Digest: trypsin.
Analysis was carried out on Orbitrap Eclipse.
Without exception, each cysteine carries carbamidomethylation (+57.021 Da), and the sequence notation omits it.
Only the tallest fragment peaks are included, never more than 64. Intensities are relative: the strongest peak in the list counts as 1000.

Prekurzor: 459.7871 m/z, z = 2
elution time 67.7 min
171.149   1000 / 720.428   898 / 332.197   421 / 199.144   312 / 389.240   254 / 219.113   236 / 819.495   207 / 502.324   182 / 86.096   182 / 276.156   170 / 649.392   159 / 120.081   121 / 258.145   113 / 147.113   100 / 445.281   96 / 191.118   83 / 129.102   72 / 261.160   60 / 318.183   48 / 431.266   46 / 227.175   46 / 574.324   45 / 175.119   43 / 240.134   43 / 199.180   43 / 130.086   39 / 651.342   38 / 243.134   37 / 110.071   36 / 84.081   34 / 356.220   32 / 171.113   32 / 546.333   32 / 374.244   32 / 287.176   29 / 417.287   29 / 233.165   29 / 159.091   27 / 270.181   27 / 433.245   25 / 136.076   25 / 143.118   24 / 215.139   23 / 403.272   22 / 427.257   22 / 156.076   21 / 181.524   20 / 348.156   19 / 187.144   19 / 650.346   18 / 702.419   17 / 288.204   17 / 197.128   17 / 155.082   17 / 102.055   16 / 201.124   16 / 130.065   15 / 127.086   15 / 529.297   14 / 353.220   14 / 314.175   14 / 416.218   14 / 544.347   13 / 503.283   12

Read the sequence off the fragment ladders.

Charge 2+ and m/z 459.7871 put the neutral mass of the precursor at 917.560 Da.

Start at 19.018 (water plus a proton) and follow the y series from the C-terminus:
y1 147.113: +128.095 = K
y2 276.156: +129.043 = E
y3 389.240: +113.084 = L/I
y4 502.324: +113.084 = L/I
y5 649.392: +147.068 = F
y6 720.428: +71.036 = A
y7 819.495: +99.067 = V
Last y -> MH+ (whole peptide): 99.07 = V

b ions: N-terminus first, starting mass one proton (1.007):
b2 199.144: +198.137 = tentatively V + V
b3 270.181: +71.037 = A

VVAFLLEK matches; calculated mass 917.559 Da. The masses do not tell L from I, so that choice is not read from the ladders.

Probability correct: 0.99
Fragment assignments: 147.113 (y1), 276.156 (y2), 389.240 (y3), 502.324 (y4), 649.392 (y5), 720.428 (y6), 819.495 (y7), 199.144 (b2), 270.181 (b3), 129.102 (y1-H2O), 130.086 (y1-NH3), 258.145 (y2-H2O), 702.419 (y6-H2O), 171.149 (a2), 143.118 (int. VA-CO), 171.113 (int. VA), 191.118 (int. AF-CO), 199.180 (int. LL-CO), 215.139 (int. LE-CO), 219.113 (int. AF), 227.175 (int. LL), 233.165 (int. FL-CO), 243.134 (int. LE), 261.160 (int. FL), 318.183 (int. VAF), 332.197 (int. AFL), 356.220 (int. LLE), 374.244 (int. FLL), 431.266 (int. VAFL), 445.281 (int. AFLL), 503.283 (int. FLLE), 84.081 (K-NH3 immonium), 86.096 (L/I immonium), 102.055 (E immonium), 120.081 (F immonium)